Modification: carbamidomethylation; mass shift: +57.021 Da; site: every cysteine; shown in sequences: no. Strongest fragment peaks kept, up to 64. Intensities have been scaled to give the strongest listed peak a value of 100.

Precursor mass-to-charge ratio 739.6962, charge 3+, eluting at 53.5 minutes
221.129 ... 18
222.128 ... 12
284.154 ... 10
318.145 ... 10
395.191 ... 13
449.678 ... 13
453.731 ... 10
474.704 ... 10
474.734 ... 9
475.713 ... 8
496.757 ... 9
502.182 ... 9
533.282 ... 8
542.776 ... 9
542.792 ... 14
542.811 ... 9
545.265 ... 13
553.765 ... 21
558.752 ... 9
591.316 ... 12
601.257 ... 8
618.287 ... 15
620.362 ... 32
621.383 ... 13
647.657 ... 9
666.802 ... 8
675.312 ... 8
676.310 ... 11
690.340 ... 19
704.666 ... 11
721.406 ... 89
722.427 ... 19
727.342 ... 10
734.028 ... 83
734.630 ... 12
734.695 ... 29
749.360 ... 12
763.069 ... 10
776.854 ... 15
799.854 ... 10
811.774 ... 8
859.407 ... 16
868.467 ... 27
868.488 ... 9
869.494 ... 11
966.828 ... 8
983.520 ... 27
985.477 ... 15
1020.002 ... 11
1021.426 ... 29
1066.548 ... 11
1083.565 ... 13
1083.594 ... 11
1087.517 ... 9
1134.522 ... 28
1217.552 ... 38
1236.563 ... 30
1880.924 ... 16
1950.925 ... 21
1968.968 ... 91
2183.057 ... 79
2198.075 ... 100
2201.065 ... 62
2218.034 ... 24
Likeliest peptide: TFSFDHQTGITNFTSSVSLK - probable
PTMs: none
Formula: C99H149N25O33
Theoretical neutral mass: 2216.0750 Da
Explained intensity: 41%
Bond coverage: 7 of 19
Source protein: DUF4403 family protein (D1632_02545, A0A3M7LI18)
Taxon: Chryseobacterium nematophagum
Neutral mass: 2216.067 Da
Residues the ladder does not order: T1-F2, S3-G9, S15-K20
Labelled peaks:
- 1968.968: y18
- 721.406: y7
- 734.028: precursor-NH3^3
- 1217.552: b11-H2O
- 620.362: y6
- 1021.426: b9
- 1134.522: b10
- 868.467: y8
- 1950.925: y18-H2O
- 221.129: a2
- 859.407: y16-NH3^2
- 618.287: b11^2
- 1083.565: y10
- 1066.548: y10-NH3
- 318.145: b3-H2O
- 558.752: b10-H2O^2
- 533.282: y10-H2O^2
- 675.312: b12^2
- 666.802: b12-NH3^2

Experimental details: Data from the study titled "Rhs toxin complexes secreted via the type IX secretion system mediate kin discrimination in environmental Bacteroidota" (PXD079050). organism=Chryseobacterium nematophagum. Experimental condition: material: culture supernatant (secreted proteins); genotype: wild type; time: overnight culture; extract: TCA precipitation. Proteolysis was carried out with trypsin. Instrument: timsTOF HT.